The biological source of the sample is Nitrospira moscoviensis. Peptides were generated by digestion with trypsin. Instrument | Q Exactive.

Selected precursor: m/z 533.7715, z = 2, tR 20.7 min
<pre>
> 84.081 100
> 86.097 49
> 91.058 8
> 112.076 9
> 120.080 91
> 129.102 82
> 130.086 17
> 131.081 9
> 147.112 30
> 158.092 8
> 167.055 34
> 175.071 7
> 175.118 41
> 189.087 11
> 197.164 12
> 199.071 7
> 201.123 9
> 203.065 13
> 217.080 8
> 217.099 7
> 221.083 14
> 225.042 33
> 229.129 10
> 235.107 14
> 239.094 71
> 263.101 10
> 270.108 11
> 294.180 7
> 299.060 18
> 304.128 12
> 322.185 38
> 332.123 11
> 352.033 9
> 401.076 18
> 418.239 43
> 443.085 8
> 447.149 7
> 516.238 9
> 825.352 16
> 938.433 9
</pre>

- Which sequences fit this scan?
  * KLSEEDAFK - very strong, 98%

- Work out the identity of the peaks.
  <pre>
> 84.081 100 imm. K-NH3
> 86.097 49 imm. L/I
> 91.058 8 ?
> 112.076 9 ?
> 120.080 91 imm. F
> 129.102 82 y1-H2O
> 130.086 17 y1-NH3
> 131.081 9 ?
> 147.112 30 y1
> 158.092 8 ?
> 167.055 34 ?
> 175.071 7 ?
> 175.118 41 ?
> 189.087 11 ?
> 197.164 12 ?
> 199.071 7 ?
> 201.123 9 ?
> 203.065 13 ?
> 217.080 8 ?
> 217.099 7 ?
> 221.083 14 ?
> 225.042 33 ?
> 229.129 10 ?
> 235.107 14 ?
> 239.094 71 ?
> 263.101 10 ?
> 270.108 11 ?
> 294.180 7 y2
> 299.060 18 ?
> 304.128 12 ?
> 322.185 38 ?
> 332.123 11 ?
> 352.033 9 ?
> 401.076 18 ?
> 418.239 43 ?
> 443.085 8 ?
> 447.149 7 ?
> 516.238 9 ?
> 825.352 16 y7
> 938.433 9 y8
</pre>

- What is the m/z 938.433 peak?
  The signal at m/z 938.433 is annotated y8: the last 8 residues (LSEEDAFK), charge 1+.

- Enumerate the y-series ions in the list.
  y1, y2, y7 and y8.

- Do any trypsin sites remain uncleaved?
  1 skipped, after K1.